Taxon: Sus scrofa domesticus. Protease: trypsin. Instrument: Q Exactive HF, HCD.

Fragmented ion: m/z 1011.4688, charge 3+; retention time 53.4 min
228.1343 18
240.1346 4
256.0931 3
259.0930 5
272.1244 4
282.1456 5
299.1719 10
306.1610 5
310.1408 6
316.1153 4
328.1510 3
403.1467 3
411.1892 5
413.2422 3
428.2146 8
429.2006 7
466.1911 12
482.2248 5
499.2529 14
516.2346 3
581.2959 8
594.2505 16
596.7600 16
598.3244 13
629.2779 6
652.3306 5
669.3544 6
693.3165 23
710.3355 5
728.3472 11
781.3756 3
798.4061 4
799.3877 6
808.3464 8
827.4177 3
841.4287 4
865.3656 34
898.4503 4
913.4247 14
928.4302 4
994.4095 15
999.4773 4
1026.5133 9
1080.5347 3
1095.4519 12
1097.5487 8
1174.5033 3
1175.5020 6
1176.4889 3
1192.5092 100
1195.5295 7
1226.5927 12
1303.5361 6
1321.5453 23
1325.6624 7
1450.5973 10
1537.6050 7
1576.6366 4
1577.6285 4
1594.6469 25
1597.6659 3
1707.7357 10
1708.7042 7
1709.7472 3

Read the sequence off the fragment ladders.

Precursor m/z 1011.4688 at 3+ works out to 3031.385 Da neutral mass.

In the y series, reading runs from the C-terminus and begins at water plus a proton (19.018):
y2 306.1610: +287.1432 = maybe M + R, or T + W; order not shown
y3 466.1911: +160.0301 = C(+57.02)
y4 594.2505: +128.0594 = Q
y5 693.3165: +99.0660 = V
y6 808.3464: +115.0299 = D
y7 865.3656: +57.0192 = G
y8 994.4095: +129.0439 = E
y9 1095.4519: +101.0424 = T
y10 1192.5092: +97.0573 = P
y11 1321.5453: +129.0361 = E
y12 1450.5973: +129.0520 = E
y14 1594.6469: +144.0496 = maybe G + S; order not shown
y15 1707.7357: +113.0888 = L/I
From the end of the y ladder to the whole peptide (MH+): 1324.66 = a stretch that the mass alone does not identify

b-ion series, N-terminus onward, starting at 1.007 (a proton):
b2 228.1343: +227.1270 = maybe A + R, or L/I + N, or Q + V; order not shown
b3 299.1719: +71.0376 = A
b4 428.2146: +129.0427 = E
b5 499.2529: +71.0383 = A
b6 598.3244: +99.0715 = V
b7 669.3544: +71.0300 = A
b8 798.4061: +129.0517 = E
b9 913.4247: +115.0186 = D
b10 1026.5133: +113.0886 = L/I
b11 1097.5487: +71.0354 = A
b12 1226.5927: +129.0440 = E
b13 1325.6624: +99.0697 = V

Partial sequence: (227.1270 Da)AEAVAEDLAEVL(144.0496 Da)EEPTEGDVQC(cam)(287.1432 Da). I and L are not distinguished.

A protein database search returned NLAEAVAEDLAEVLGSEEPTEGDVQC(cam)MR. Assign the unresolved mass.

227.1270 = NL (calculated 227.127)
144.0496 = GS (calculated 144.053)
287.1432 = MR (calculated 287.142)
Peptide mass: 3031.375 Da (calculated).

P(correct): 99%
Fragment annotation: 1192.51: y10+, 865.37: y7+, 1594.65: y14+, 693.32: y5+, 1321.55: y11+, 228.13: b2+, 596.76: y10++, 594.25: y4+, 994.41: y8+, 499.25: b5+, 913.42: b9+, 598.32: b6+, 1095.45: y9+, 1226.59: b12+, 466.19: y3+, 299.17: b3+, 1707.74: y15+, 1450.60: y12+, 1026.51: b10+, 1097.55: b11+, 808.35: y6+, 428.21: b4+, 581.30: b6-NH3+, 1325.66: b13+, 429.20: int(AEDL), 1303.54: y11-H2O+, 669.35: b7+, 310.14: int(EPT-H2O), 411.19: b4-NH3+, 259.09: int(EE), 306.16: y2+, 652.33: b7-NH3+, 482.22: b5-NH3+, 282.15: b3-NH3+, 1577.63: y14-NH3+, 798.41: b8+, 1576.64: y14-H2O+, 272.12: int(AEA), 316.12: int(AED), 781.38: b8-NH3+, 328.15: int(EPT), 1174.50: y10-H2O+, 403.15: int(GSEE), 413.24: int(LAEV)